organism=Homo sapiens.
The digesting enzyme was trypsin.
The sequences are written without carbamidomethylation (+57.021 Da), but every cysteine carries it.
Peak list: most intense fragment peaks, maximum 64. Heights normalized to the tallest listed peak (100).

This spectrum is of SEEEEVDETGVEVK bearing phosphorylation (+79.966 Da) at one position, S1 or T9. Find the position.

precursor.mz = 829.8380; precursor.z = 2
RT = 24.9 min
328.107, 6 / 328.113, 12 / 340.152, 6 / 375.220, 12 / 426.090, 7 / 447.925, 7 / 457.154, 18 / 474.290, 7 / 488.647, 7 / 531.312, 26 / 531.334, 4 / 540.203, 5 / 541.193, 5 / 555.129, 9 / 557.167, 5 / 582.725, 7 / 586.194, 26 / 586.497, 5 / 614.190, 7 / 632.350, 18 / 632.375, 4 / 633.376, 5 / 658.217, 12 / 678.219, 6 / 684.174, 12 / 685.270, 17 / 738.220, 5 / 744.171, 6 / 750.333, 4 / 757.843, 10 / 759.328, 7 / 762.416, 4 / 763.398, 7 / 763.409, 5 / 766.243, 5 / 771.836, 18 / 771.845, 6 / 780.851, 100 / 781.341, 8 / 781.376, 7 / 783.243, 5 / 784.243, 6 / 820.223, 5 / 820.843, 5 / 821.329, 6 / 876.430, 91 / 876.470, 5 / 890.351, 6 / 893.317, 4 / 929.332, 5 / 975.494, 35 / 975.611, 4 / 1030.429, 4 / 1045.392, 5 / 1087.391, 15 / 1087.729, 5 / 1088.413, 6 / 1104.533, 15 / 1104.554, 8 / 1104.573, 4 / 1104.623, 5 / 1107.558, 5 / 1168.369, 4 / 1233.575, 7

The site is S1: S(+79.97)EEEEVDETGVEVK. Ion(s) y6 at 632.350, y8 at 876.430 and y9 at 975.494: match for S1, no match for T9.

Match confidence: 0.99
Identified fragments:
328.113 b3-H3PO4
375.220 y3
426.090 b3
457.154 b4-H3PO4
474.290 y4
531.312 y5
555.129 b4
586.194 b5-H3PO4
632.350 y6
684.174 b5
685.270 b6-H3PO4
780.851 p-H3PO4^2+
783.243 b6
821.329 p-NH3^2+
876.430 y8
929.332 b8-H3PO4
975.494 y9
1087.391 b10-H3PO4
1104.533 y10
1233.575 y11